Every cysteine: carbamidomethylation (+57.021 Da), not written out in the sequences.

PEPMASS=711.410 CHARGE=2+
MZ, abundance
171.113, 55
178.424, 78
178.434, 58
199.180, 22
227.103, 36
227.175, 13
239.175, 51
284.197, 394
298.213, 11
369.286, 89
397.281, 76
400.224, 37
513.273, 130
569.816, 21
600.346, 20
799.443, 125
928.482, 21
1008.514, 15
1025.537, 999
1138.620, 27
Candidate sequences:
  VALIPEPSAQQLR, probability 0.90
Modifications: none; Theoretical neutral mass: 1420.8038 Da; From protein: Apolipoprotein B-100 (APOB, P04114); Protein positions: 415-427; Specificity: one end was not made by the enzyme; Residues whose order the peaks leave open: V1-A2, P7-R13
Fragment ions: y9 at 1025.537, b3 at 284.197, y9²⁺ at 513.273, y7 at 799.443, a4 at 369.286, b4 at 397.281, b2 at 171.113, y7²⁺ at 400.224, PE internal at 227.103, y10 at 1138.620, LI-CO internal at 199.180, y10²⁺ at 569.816, y8 at 928.482, y9-NH3 at 1008.514, LI internal at 227.175, ALI internal at 298.213

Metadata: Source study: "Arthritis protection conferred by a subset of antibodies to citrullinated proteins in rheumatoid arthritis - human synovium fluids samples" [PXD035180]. Species of origin: Homo sapiens. Recorded for this sample: material: synovial fluid, immunoprecipitated; clinical group: rheumatoid arthritis. Cleavage enzyme: trypsin. Tandem mass spectra were obtained on Orbitrap Fusion Lumos by means of HCD fragmentation.